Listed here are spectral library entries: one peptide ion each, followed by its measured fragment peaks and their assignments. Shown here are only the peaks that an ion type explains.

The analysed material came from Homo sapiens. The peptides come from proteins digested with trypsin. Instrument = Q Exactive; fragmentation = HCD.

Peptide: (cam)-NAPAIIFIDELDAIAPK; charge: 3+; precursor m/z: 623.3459
129.102 <71> <y1-H2O>
130.086 <13> <y1-NH3>
144.078 <17> <a1>
147.113 <16> <y1>
172.072 <20> <b1>
215.115 <31> <a2>
243.109 <90> <b2>
244.166 <100> <y2>
282.181 <55> <internal-PAI>
315.203 <29> <y3>
395.265 <31> <internal-PAII>
411.197 <26> <b4>
499.326 <15> <y5>
524.281 <26> <b5>
637.364 <20> <b6>
Match probability: 0.90